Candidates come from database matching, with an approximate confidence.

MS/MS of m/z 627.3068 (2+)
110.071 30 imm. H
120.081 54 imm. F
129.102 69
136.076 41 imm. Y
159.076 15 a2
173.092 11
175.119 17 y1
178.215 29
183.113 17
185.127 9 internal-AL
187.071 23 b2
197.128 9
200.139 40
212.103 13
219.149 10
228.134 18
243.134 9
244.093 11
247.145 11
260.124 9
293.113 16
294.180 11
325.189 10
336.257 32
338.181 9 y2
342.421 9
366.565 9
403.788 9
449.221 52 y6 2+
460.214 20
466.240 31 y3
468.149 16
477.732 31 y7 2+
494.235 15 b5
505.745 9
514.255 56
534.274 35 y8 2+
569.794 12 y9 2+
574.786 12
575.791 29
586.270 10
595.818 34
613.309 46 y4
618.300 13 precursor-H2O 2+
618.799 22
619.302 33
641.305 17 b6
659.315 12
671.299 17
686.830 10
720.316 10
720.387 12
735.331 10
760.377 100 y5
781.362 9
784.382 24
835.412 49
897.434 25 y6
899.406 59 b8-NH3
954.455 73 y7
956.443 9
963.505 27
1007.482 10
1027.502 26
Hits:
1) DALGHFFQYR (0.99)
Monoisotopic mass: 1252.5989 Da
Error: +0.1 ppm
Share of listed intensity explained: 47%
Backbone bonds with an ion: 9 of 9
Source protein: E3 SUMO-protein ligase PIAS3 (PIAS3, Q9Y6X2)
Location: 554-563
Order taken from the database: none

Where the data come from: Sample origin: Homo sapiens. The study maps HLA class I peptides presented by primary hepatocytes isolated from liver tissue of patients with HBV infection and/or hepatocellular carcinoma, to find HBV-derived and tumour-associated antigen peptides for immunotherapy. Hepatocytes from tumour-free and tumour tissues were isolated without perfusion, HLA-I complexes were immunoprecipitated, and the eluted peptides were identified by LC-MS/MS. Experimental condition: extract: HLA-I bound peptides (immunoprecipitation). Digestion: none; peptides measured without protease treatment. The measurements used Orbitrap Fusion Lumos as the mass spectrometer and HCD for fragmentation.